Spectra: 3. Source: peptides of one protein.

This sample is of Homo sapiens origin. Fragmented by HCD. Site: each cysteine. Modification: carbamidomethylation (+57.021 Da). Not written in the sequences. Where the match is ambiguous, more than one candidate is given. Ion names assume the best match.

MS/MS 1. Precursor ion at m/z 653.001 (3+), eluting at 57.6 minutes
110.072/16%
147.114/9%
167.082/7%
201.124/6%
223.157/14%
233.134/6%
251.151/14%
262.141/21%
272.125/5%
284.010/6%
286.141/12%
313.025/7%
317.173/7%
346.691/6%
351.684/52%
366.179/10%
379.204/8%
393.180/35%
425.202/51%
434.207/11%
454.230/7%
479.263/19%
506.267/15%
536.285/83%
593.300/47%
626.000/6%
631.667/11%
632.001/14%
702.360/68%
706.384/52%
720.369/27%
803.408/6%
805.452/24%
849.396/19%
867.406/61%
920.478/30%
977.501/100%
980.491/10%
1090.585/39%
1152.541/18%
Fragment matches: {"H immonium": 110.07, "y1": 147.11, "internal-LS": 201.12, "a2": 223.16, "b2": 251.15, "y2": 262.14, "internal-GDV": 272.13, "internal-DLG": 286.14, "b6 2+": 317.17, "b7-H2O 2+": 351.68, "b3": 366.18, "y3": 393.18, "b8-H2O 2+": 425.20, "b8 2+": 434.21, "b4": 479.26, "y4": 506.27, "b5": 536.29, "y5": 593.30, "parent-CH4SO 3+": 631.67, "parent-CH4SO 3+ iso1": 632.00, "b7-H2O": 702.36, "y6": 706.38, "b7": 720.37, "b8-CH4SO": 803.41, "y7": 805.45, "b8-H2O": 849.40, "b8": 867.41, "y8": 920.48, "y9": 977.50, "b9": 980.49, "y10": 1090.59, "b11": 1152.54}
Sequences that fit: {"HIDLGPSM(+15.99)LGDVLSIMDK": 0.99}

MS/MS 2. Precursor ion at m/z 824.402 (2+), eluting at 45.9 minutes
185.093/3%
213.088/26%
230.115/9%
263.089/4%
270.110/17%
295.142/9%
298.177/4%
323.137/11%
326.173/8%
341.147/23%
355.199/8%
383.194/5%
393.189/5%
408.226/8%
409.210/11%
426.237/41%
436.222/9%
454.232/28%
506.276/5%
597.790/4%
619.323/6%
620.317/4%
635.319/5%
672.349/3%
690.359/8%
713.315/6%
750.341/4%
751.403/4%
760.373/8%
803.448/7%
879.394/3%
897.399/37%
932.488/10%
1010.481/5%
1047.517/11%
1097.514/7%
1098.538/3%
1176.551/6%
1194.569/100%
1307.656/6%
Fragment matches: {"internal-PS": 185.09, "internal-PD": 213.09, "y2": 263.09, "internal-GPD": 270.11, "internal-LPS": 298.18, "b4-H2O": 323.14, "internal-PDL": 326.17, "b4": 341.15, "internal-GPDL": 383.19, "internal-PSHA": 393.19, "a5": 426.24, "b5-H2O": 436.22, "b5": 454.23, "internal-PSHAL": 506.28, "y11 2+": 597.79, "internal-PSLPSH": 619.32, "internal-PSHALE": 635.32, "y6": 713.32, "b8": 751.40, "y14 2+": 760.37, "y8-H2O": 879.39, "y8": 897.40, "y9": 1010.48, "y10": 1097.51, "y11-H2O": 1176.55, "y11": 1194.57, "y12": 1307.66}
Sequences that fit: {"AGPDLPSLPSHALEDE": 0.99}

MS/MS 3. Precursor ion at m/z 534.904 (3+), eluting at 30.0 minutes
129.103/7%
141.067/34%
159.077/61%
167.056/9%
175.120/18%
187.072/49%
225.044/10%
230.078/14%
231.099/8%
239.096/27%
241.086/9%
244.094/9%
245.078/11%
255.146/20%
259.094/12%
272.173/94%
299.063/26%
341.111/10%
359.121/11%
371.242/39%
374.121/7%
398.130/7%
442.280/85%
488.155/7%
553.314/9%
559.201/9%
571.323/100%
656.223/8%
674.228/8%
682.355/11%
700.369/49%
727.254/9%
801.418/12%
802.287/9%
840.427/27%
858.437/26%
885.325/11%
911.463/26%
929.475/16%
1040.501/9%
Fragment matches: {"a2": 159.08, "y1": 175.12, "b2": 187.07, "internal-GGD": 230.08, "internal-TE": 231.10, "internal-EE-H2O": 241.09, "b3": 244.09, "internal-DE": 245.08, "y2-NH3": 255.15, "internal-EE": 259.09, "y2": 272.17, "internal-EGGD": 359.12, "y3": 371.24, "internal-DEE": 374.12, "b5-H2O": 398.13, "y4": 442.28, "y5-H2O": 553.31, "y5": 571.32, "b7-H2O": 656.22, "b7": 674.23, "y6-H2O": 682.36, "y6": 700.37, "b8-H2O": 727.25, "y7": 801.42, "b9": 802.29, "y8-H2O": 840.43, "y8": 858.44, "b10-H2O": 885.33, "y9-H2O": 911.46, "y9": 929.48, "y10-H2O": 1040.50}
Sequences that fit: {"GEGGDEEAGTEEAVPR": 0.99}

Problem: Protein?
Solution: Cdc42 effector protein 4 (CDC42EP4, Q9H3Q1).

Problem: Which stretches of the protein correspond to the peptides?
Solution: GEGGDEEAGTEEAVPR (150-165), HIDLGPSMLGDVLSIMDK (210-227), AGPDLPSLPSHALEDE (269-284).

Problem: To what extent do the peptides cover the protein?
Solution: 50 of 356 amino acid residues (14%).